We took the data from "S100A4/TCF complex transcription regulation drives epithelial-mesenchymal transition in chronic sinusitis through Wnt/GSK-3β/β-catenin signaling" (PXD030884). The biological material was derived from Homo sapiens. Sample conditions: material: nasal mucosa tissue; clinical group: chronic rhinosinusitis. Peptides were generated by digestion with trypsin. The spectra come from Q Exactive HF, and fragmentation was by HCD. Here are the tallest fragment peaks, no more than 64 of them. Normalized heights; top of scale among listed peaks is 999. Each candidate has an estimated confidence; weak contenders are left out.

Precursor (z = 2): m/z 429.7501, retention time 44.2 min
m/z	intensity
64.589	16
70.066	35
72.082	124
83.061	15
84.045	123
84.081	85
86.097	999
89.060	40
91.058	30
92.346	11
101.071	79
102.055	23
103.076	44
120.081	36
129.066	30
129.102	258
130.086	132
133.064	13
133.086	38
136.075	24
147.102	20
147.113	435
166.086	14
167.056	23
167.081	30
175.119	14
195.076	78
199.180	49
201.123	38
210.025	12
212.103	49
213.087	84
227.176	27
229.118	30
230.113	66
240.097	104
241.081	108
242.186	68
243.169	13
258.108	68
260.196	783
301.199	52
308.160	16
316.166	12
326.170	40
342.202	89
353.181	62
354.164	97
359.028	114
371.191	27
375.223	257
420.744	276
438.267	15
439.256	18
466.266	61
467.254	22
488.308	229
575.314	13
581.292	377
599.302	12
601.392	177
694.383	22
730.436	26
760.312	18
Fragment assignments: 84.045: E-H2O immonium; 84.081: K-NH3 immonium; 86.097: L/I immonium; 101.071: a1; 102.055: E immonium; 129.102: y1-H2O; 130.086: y1-NH3; 147.113: y1; 199.180: internal-LL-CO; 201.123: internal-LD-CO; 227.176: internal-LL; 229.118: internal-LD; 230.113: a2; 240.097: b2-H2O; 241.081: b2-NH3; 242.186: y2-H2O; 243.169: y2-NH3; 258.108: b2; 260.196: y2; 301.199: y5(2+); 342.202: internal-LLD; 353.181: b3-H2O; 354.164: b3-NH3; 371.191: b3; 375.223: y3; 420.744: prec-H2O(2+); 466.266: b4-H2O; 467.254: b4-NH3; 488.308: y4; 581.292: b5-H2O; 599.302: b5; 601.392: y5; 730.436: y6
Proposed sequence: QELLDIK (almost certain, 99%)
PTMs: none | Molecular formula: C38H67N9O13 | Theoretical neutral mass: 857.4858 Da | Taxon: Homo sapiens